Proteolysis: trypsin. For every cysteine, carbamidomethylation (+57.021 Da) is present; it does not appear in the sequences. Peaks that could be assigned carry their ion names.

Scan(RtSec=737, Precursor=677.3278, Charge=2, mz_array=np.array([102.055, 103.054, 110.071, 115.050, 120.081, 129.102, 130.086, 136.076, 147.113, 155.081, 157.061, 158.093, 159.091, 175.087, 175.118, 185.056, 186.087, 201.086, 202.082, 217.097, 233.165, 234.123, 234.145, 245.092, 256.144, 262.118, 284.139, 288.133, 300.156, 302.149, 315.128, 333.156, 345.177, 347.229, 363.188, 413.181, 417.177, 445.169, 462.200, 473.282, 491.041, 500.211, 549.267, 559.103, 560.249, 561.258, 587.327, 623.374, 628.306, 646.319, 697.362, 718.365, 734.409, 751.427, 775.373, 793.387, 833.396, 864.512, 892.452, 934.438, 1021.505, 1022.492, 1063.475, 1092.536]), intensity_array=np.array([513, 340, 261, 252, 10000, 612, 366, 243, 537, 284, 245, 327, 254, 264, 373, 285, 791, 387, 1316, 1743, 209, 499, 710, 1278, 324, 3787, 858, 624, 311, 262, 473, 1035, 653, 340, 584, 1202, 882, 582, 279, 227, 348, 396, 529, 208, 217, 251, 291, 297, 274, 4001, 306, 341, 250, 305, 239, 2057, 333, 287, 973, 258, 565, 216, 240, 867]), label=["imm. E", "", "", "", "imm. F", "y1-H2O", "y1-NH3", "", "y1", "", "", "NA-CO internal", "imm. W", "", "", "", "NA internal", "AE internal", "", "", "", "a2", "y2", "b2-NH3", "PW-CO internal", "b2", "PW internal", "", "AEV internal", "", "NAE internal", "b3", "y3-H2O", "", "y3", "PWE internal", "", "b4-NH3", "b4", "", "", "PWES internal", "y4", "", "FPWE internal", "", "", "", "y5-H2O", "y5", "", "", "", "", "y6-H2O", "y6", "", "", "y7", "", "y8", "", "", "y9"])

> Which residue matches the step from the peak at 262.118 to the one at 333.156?
For a gap of 71.038, the match is alanine (A), with residue mass 71.037.

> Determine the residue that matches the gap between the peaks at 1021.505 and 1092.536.
gap=71.031; residue=alanine (A); residue mass=71.037

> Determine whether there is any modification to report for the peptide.
None to report.

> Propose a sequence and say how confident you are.
FNAEVFPWESK
Posterior probability: 99%

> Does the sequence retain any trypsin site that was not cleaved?
No missed cleavages.

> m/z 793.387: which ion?
mz=793.387; ion=y6; description=the last 6 residues (FPWESK), charge 1+

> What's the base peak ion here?
It is imm. F at m/z 120.081: the immonium ion of phenylalanine.

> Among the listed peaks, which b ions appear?
b2, b3 and b4.